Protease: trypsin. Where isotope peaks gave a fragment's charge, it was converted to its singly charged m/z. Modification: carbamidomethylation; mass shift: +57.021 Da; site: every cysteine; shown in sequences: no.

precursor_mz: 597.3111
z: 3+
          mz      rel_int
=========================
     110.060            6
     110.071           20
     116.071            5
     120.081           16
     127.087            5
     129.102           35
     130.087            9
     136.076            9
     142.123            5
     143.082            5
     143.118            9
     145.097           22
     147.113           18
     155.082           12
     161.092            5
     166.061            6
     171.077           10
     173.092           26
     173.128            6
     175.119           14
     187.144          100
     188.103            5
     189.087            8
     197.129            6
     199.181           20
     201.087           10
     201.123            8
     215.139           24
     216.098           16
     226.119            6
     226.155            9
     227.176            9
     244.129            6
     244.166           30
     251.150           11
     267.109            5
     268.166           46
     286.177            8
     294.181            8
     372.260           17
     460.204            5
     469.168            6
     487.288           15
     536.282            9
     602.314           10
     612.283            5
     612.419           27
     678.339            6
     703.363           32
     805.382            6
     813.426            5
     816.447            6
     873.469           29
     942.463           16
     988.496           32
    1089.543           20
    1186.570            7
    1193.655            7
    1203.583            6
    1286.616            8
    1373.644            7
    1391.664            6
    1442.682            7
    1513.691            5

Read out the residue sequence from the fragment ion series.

In neutral form, the 3+ precursor at m/z 597.3111 has a mass of 1788.911 Da.

y series | from C-terminus | start H2O + H+ (19.018):
y1 147.113: +128.095 = K
y2 244.166: +97.053 = P
y3 372.260: +128.094 = K
y4 487.288: +115.028 = D
y5 602.314: +115.026 = D
y6 703.363: +101.049 = T
y7 816.447: +113.084 = L/I
y8 873.469: +57.022 = G
y9 988.496: +115.027 = a mass that would fit D
y10 1089.543: +101.047 = T
y11 1203.583: +114.040 = N
y13 1391.664: +188.081 = a mass that would fit G + M, or S + T
Delta (MH+ - last y): 398.25 = a stretch that the mass alone does not identify

The b-ion series, read from the N-terminus, with a start of 1.007 (one proton):
b2 173.092: +172.085 = a mass that would fit A + T
b3 286.177: +113.085 = L/I

Across the two ladders, b 286.177 to the complement of y 1391.664: 113.09 = L/I

These singly charged ions give only part of the sequence: [172.085]LL[188.081]NT[115.027]GLTDDKPK. Any L could be I.

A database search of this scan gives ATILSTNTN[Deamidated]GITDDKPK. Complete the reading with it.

The gap of 172.085 is AT, calculated 172.085.
The gap of 188.081 is ST, calculated 188.080.
The gap of 115.027 is N[Deamidated], calculated 115.027.
Peptide mass: 1788.911 Da (calculated).

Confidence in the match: almost certain, 99%
Peak identities: 147.113 = y1, 244.166 = y2, 372.260 = y3, 487.288 = y4, 602.314 = y5, 703.363 = y6, 816.447 = y7, 873.469 = y8, 988.496 = y9, 1089.543 = y10, 1203.583 = y11, 1391.664 = y13, 173.092 = b2, 286.177 = b3, 129.102 = y1-18, 130.087 = y1-17, 226.155 = y2-18, 1186.570 = y11-17, 1373.644 = y13-18, 155.082 = b2-18, 268.166 = b3-18, 1286.616 = b13-17, 145.097 = a2, 161.092 = internal ST-28, 171.077 = internal ST-18, 173.128 = internal LS-28, 187.144 = internal TI-28, 188.103 = internal TN-28, 189.087 = internal ST, 197.129 = internal TI-18, 199.181 = internal IL-28, 201.123 = internal LS, 215.139 = internal TI, 216.098 = internal TN, 227.176 = internal IL, 244.129 = internal DK, 460.204 = internal TDDK